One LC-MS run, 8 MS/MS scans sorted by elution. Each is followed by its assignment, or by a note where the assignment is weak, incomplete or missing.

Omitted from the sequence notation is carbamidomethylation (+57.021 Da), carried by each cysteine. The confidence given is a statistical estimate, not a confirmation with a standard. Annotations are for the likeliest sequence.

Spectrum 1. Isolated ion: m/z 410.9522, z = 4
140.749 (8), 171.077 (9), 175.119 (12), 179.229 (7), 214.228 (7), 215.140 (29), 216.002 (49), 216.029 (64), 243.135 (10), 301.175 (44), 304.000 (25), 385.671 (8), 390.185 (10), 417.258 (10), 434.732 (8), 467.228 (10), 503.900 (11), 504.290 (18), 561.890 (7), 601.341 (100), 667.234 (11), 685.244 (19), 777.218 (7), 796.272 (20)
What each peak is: 175.119 = y_1 | 417.258 = y_3 | 504.290 = y_4 | 601.341 = y_5 | 301.175 = y_5++ | 243.135 = b_2 | 215.140 = a_2 | 467.228 = int(HESI)
Best candidate: LESEDHESIPSNKR
Chance of being right: 90%
Chemical formula: C67H109N21O27
Bond coverage: 5 of 13
Protein's organism: Danio rerio
Order not shown by the fragments: L1-E2, S3-I9, N12-K13

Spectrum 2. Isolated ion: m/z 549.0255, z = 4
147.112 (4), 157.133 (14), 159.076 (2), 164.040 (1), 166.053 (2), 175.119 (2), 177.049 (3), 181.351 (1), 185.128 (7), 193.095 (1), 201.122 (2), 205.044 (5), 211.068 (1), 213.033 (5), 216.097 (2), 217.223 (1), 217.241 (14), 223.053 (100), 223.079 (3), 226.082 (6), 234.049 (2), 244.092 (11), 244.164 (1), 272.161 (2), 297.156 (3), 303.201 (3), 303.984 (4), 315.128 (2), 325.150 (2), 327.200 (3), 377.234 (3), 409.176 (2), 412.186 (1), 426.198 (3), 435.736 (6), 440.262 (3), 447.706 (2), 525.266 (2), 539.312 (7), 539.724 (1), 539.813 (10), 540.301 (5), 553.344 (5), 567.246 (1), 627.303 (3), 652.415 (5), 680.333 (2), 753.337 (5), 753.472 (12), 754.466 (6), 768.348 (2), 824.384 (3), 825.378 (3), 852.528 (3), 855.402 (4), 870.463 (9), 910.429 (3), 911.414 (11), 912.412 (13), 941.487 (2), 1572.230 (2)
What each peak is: 147.112 = y_1 | 244.164 = y_2 | 870.463 = y_8 | 435.736 = y_8++ | 159.076 = b_2 | 567.246 = b_6 | 680.333 = b_7 | 910.429 = b_9 | 911.414 = b_18++
Best candidate: ASDGHVLTEVNEAPTANDKPK
Chance of being right: 90%
Chemical formula: C92H149N27O35
Bond coverage: 8 of 20
Protein's organism: Danio rerio
Order not shown by the fragments: A1-S2, D3-V6, T8-E9, V10-A13, P14-D18
Further peaks fit a co-eluting peptide: ENVTVLHGVK, 2+, precursor 548.31. Ions: 244.092 = b_2 | 303.201 = y_3 | 440.262 = y_4 | 553.344 = y_5 | 652.415 = y_6 | 852.528 = y_8

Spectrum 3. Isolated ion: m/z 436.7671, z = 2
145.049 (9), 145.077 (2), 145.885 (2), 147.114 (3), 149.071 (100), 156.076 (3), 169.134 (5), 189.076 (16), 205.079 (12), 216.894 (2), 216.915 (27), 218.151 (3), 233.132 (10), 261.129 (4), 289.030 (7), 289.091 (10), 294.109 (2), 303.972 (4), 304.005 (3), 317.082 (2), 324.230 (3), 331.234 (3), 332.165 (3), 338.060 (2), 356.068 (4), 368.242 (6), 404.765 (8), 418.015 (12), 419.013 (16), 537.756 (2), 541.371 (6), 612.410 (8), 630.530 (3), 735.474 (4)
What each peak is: 147.114 = y_1 | 218.151 = y_2 | 331.234 = y_3 | 541.371 = y_5 | 612.410 = y_6 | 261.129 = b_2 | 332.165 = b_3 | 233.132 = a_2
Best candidate: M(+15.99)IAPILAK
Chance of being right: 90%
Chemical formula: C40H73N9O10S
Bond coverage: 5 of 7
Protein's organism: Danio rerio
Order not shown by the fragments: M1-I2, P4-I5

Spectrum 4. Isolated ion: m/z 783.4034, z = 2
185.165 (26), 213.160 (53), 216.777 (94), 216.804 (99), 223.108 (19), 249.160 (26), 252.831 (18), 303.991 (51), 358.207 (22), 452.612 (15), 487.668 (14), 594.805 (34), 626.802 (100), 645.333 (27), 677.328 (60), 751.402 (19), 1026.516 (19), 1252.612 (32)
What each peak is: 1026.516 = y_8 | 1252.612 = y_10 | 626.802 = y_10++ | 677.328 = y_11++ | 213.160 = b_2 | 594.805 = y_10-CH4SO++ | 645.333 = y_11-CH4SO++ | 185.165 = a_2 | 751.402 = precursor-CH4SO++
Best candidate: VLTPEM(+15.99)YANLRDK
Chance of being right: 90%
Chemical formula: C68H112N18O22S
Bond coverage: 3 of 12
Protein's organism: Danio rerio
Order not shown by the fragments: V1-L2, P4-E5, M6-K13

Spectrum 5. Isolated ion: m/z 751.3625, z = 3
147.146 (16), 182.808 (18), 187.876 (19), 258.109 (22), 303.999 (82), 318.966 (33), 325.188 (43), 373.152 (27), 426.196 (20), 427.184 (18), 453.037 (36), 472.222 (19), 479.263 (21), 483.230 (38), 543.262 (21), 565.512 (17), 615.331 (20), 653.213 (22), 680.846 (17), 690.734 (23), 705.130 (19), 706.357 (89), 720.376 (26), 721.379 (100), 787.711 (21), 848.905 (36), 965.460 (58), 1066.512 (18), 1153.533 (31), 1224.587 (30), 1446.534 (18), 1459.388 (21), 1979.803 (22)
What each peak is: 965.460 = y_9 | 483.230 = y_9++ | 1066.512 = y_10 | 1153.533 = y_11 | 1224.587 = y_12 | 258.109 = b_3 | 426.196 = y_8-NH3++ | 325.188 = int(VPAG) | 373.152 = int(PAGM(+15.99)) | 472.222 = int(PAGM(+15.99)V) | 543.262 = int(PAGM(+15.99)VA)
Best candidate: EAGISVPAGM(+15.99)VASTPDEAYTAAK
Chance of being right: 60%

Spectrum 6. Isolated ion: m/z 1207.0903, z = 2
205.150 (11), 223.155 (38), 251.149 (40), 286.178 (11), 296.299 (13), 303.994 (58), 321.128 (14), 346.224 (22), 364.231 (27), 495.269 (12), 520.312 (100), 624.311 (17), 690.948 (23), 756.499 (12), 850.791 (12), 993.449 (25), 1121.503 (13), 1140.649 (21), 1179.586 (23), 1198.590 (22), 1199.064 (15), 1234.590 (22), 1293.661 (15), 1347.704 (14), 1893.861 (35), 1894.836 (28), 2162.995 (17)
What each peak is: 520.312 = y_4 | 993.449 = y_9 | 1121.503 = y_10 | 1234.590 = y_11 | 1347.704 = y_12 | 2162.995 = y_19 | 251.149 = b_2 | 364.231 = b_3 | 495.269 = b_4 | 624.311 = b_5 | 1179.586 = b_10 | 1893.861 = b_17 | 346.224 = b_3-H2O | 223.155 = a_2 | 1198.590 = precursor-NH3++
Best candidate: HIIMEQGQEILQGDEGDPYLK
Chance of being right: 90%
Chemical formula: C105H165N27O36S
Bond coverage: 9 of 20
Protein's organism: Danio rerio
Order not shown by the fragments: H1-I2, Q6-E9, G13-D17, P18-K21

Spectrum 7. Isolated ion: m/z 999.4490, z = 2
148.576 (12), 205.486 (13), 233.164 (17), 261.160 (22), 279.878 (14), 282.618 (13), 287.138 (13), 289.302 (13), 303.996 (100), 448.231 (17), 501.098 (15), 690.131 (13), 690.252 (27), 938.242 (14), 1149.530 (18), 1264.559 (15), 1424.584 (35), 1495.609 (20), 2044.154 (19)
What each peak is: 448.231 = y_3 | 1149.530 = y_9 | 1264.559 = y_10 | 1424.584 = y_11 | 1495.609 = y_12 | 261.160 = b_2 | 233.164 = a_2
Best candidate: FLELACDTQEEVDSWR
Chance of being right: 90%
Chemical formula: C86H128N22O31S
Bond coverage: 6 of 15
Protein's organism: Danio rerio
Order not shown by the fragments: F1-L2, E3-L4, T8-D13, S14-R16

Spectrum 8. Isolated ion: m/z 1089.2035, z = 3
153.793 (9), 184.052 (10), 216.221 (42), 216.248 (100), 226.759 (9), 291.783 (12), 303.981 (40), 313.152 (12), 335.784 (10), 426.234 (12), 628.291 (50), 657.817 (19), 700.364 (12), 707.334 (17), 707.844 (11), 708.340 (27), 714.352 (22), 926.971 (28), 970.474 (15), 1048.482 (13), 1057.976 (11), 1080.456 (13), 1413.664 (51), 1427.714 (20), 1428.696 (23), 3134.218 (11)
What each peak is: 628.291 = y_6 | 970.474 = y_9 | 1413.664 = y_13 | 707.334 = y_13++ | 708.340 = b_7 | 657.817 = b_12++ | 1427.714 = b_13 | 714.352 = b_13++ | 926.971 = b_17++ | 426.234 = int(NIPT)
Best candidate: KAGEQGHPFTFNIPTNLPCSVTLQPGPDDK
Chance of being right: 60%

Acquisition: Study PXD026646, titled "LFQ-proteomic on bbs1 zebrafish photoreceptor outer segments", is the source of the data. Sample source (organism): Danio rerio. Conditions of this sample: material: photoreceptor outer segments (retina); genotype: wild type sibling; time: adult, 5 months; extract: sucrose gradient enriched outer segments. The protein sample was treated with trypsin for digestion. Acquisition details: instrument Q Exactive HF, fragmentation HCD.